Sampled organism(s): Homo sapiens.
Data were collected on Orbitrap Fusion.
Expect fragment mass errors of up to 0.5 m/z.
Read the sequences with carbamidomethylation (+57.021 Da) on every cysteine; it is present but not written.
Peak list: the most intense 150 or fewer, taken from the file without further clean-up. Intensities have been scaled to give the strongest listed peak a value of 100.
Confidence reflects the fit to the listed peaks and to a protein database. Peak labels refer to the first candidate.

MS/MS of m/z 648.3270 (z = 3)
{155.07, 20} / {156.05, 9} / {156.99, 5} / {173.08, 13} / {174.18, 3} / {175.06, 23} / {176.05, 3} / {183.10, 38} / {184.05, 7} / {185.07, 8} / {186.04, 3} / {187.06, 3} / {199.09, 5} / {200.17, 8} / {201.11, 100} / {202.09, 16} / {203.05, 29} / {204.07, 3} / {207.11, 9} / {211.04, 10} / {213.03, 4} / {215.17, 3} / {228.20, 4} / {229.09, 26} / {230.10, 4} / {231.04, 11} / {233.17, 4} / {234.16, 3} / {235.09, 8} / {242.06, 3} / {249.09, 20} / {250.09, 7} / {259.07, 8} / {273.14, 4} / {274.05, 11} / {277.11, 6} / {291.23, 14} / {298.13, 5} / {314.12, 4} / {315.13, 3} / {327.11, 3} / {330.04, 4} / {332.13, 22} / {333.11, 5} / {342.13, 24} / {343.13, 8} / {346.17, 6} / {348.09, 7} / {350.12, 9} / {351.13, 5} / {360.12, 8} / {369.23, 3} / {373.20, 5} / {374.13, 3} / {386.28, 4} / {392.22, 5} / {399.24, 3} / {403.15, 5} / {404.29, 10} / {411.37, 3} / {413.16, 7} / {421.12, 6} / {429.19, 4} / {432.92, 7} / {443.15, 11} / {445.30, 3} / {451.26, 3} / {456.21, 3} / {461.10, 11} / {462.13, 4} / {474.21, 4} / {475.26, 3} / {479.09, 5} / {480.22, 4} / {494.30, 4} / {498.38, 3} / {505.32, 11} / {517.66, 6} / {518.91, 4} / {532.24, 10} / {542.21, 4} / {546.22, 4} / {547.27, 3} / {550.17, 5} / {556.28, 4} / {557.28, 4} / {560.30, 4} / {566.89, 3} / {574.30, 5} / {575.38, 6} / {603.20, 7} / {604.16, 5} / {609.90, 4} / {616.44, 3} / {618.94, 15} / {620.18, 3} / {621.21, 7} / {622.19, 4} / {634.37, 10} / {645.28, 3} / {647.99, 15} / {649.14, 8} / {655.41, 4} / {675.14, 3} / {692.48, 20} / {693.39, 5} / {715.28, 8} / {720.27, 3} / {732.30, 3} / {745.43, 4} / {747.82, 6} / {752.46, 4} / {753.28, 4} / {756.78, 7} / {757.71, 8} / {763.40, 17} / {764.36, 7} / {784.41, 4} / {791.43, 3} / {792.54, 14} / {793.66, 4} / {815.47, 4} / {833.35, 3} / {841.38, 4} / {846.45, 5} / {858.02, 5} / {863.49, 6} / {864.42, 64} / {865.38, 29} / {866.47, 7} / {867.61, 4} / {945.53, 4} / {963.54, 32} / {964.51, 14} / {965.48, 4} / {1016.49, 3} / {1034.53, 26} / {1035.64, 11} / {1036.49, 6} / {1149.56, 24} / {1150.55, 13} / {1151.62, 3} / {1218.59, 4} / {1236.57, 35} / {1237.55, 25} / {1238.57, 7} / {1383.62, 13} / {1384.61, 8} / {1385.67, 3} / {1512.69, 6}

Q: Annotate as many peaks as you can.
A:
| m/z | ion |
|---|---|
| 155.07 | y1 |
| 201.11 | a2 |
| 211.04 | b2-18 |
| 229.09 | b2 |
| 273.14 | y2-18 |
| 291.23 | y2 |
| 332.13 | a3 |
| 342.13 | b3-18 |
| 360.12 | b3 |
| 386.28 | y3-18 |
| 404.29 | y3 |
| 505.32 | y4 |
| 532.24 | a5 |
| 542.21 | b5-18 |
| 618.94 | y11(2+) |
| 634.37 | y5 |
| 692.48 | y12(2+) |
| 745.43 | y6-18 |
| 763.40 | y6 |
| 764.36 | y6 iso1 |
| 792.54 | y14(2+) |
| 846.45 | y7-18 |
| 864.42 | y7 |
| 865.38 | y7 iso1 |
| 963.54 | y8 |
| 964.51 | y8 iso1 |
| 1034.53 | y9 |
| 1035.64 | y9 iso1 |
| 1149.56 | y10 |
| 1150.55 | y10 iso1 |
| 1236.57 | y11 |
| 1237.55 | y11 iso1 |
| 1383.62 | y12 |
| 1384.61 | y12 iso1 |
| 1512.69 | y13 |

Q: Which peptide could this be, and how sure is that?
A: EVMAEFSDAVTEETLK[+8.0142]K[+8.0142]
Posterior probability: 99%

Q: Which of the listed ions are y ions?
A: y1, y2, y3, y4, y5, y6, y7, y8, y9, y10, y11, y12, y13 and y14.